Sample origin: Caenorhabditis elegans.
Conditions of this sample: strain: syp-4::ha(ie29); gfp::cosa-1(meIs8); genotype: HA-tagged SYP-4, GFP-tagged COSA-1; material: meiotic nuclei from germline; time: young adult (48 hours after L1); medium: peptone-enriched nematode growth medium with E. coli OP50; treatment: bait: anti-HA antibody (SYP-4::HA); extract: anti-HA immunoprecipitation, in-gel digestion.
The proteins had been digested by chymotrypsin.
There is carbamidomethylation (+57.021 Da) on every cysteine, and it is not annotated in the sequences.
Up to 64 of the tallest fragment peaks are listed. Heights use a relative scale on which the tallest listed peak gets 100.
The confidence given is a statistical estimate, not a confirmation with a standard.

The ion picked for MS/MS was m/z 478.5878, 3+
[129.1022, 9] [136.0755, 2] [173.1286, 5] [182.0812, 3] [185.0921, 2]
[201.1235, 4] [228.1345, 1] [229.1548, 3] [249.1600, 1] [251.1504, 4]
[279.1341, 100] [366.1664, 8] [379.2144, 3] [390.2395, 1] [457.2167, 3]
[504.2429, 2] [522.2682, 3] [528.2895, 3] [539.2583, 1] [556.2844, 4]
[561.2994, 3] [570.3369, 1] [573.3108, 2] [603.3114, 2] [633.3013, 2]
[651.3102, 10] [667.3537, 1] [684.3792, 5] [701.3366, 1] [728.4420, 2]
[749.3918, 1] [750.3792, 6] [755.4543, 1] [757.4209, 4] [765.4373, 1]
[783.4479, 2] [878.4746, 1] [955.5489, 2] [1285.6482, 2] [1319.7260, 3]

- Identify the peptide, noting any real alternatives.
  NGREVKVEEARF, 99%

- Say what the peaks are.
    457.2167 b4
  522.2682 y4
  528.2895 a5
  539.2583 b5-NH3
  556.2844 b5
  633.3013 y5-H2O
  651.3102 y5
  667.3537 b6-NH3
  684.3792 b6
  750.3792 y6
  755.4543 a7
  765.4373 b7-H2O
  783.4479 b7
  878.4746 y7

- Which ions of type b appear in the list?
  b4, b5, b6 and b7.

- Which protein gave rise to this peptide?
  17S U2 SnRNP complex component HTATSF1 (cus-2, Q9BL57), residues 253 to 264.